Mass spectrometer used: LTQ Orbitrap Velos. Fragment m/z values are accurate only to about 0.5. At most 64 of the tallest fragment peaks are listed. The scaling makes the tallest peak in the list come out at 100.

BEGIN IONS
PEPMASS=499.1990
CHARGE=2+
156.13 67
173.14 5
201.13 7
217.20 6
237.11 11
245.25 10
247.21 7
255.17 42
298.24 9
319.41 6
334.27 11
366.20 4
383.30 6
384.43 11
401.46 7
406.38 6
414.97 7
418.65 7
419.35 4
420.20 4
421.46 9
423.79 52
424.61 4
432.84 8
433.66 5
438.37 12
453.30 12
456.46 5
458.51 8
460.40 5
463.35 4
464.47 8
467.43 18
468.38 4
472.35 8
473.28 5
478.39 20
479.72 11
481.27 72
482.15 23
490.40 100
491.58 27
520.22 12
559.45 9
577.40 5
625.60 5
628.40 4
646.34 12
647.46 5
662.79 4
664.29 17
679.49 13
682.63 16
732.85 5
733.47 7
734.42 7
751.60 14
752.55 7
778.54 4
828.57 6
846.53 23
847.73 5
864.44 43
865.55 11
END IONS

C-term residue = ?
D, that is, aspartate.

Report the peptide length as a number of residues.
Its length is 12 residues.

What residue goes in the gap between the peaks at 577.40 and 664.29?
The distance between the peaks is 86.89, which fits the residue mass of serine (S), 87.03.

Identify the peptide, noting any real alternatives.
GGGGSGM[Oxidation]GSSLD, 99%

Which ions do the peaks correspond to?
a(4) = 201.13, y(2) = 247.21, b(5)-H2O = 298.24, y(3) = 334.27, y(4) = 421.46, y(5) = 478.39, parent-H2O 2+ = 490.40, b(7) = 520.22, b(8) = 577.40, b(9)-H2O = 646.34, b(9)-H2O isotope = 647.46, b(9) = 664.29, b(10)-H2O = 733.47, b(11)-H2O = 846.53, b(11)-H2O isotope = 847.73, b(11) = 864.44, b(11) isotope = 865.55

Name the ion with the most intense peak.
Identity of m/z 490.40: parent-H2O 2+ - the whole peptide after loss of water.